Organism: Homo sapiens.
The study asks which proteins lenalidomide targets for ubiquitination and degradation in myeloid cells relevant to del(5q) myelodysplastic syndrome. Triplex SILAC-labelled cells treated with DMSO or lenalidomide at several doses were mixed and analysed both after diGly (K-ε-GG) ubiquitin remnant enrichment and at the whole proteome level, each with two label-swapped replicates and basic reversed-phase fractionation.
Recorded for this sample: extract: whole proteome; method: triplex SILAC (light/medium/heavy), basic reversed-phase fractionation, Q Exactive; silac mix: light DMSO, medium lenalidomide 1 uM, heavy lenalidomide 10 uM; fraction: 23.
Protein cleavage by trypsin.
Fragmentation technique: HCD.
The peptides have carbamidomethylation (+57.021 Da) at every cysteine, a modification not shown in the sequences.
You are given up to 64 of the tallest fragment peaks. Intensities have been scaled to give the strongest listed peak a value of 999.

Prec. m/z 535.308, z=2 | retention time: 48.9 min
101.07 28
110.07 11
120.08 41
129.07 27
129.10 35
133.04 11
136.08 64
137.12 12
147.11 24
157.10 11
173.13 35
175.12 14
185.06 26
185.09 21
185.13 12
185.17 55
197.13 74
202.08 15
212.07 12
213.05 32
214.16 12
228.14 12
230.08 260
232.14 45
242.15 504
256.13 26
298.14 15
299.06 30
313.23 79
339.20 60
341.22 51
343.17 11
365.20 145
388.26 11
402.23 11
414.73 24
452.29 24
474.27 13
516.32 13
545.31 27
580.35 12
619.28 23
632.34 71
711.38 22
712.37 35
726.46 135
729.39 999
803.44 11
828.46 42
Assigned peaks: a2 = 101.07, b2 = 129.07, int PS-CO = 157.10, y1 = 175.12, int PS = 185.09, int AL = 185.13, int VP = 197.13, a3 = 214.16, y2 = 232.14, b3 = 242.15, int PSA = 256.13, a4 = 313.23, b4 = 341.22, y7++ = 365.20, y8++ = 414.73, y4 = 474.27, y5 = 545.31, y6 = 632.34, y7-H2O = 711.38, y7-NH3 = 712.37, y7 = 729.39, y8 = 828.46
Top hit: GALVPSALEGR
Confidence: 99%
PTMs: none; Molecular formula: C46H80N14O15; Bonds covered: 8 of 10; Source protein: Histone-lysine N-methyltransferase NSD3 (NSD3, Q9BZ95); Position in protein: 1392-1402; Protein's organism: Homo sapiens; Order taken from the database: G1-A2, L8-E9